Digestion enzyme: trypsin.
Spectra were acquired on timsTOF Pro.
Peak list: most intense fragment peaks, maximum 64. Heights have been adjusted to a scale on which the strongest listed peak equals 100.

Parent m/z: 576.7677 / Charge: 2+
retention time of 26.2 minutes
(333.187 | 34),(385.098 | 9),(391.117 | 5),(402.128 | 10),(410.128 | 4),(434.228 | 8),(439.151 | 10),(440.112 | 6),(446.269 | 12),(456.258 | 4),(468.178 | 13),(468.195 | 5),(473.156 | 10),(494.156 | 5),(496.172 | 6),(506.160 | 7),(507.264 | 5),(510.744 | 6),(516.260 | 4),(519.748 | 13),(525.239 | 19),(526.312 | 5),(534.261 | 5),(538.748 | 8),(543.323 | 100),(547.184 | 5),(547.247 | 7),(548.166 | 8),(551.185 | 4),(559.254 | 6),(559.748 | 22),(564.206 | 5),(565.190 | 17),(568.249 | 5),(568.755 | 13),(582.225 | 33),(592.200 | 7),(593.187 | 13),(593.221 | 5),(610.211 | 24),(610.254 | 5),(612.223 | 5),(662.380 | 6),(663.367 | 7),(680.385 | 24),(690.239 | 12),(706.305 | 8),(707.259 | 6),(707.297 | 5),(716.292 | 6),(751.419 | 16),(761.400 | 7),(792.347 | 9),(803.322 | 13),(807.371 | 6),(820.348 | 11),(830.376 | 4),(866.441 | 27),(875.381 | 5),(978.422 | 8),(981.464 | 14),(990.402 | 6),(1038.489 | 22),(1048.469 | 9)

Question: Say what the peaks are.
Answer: 333.19 [y2], 385.10 [b4-NH3], 402.13 [b4], 439.15 [internal DDAH], 446.27 [y3], 473.16 [b5], 510.74 [y9-H2O^2], 519.75 [y9^2], 543.32 [y4], 568.25 [precursor-NH3^2], 592.20 [b6-H2O], 593.19 [b6-NH3], 610.21 [b6], 680.39 [y5], 690.24 [b7-NH3], 707.26 [b7], 751.42 [y6], 803.32 [b8-NH3], 820.35 [b8], 866.44 [y7], 981.46 [y8], 1038.49 [y9]

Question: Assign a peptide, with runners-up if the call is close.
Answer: NGDDAHPLWK
Match confidence: very strong, 99%

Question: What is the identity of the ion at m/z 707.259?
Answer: m/z 707.259 is labelled b7, which refers to the first 7 residues (NGDDAHP), charge 1+.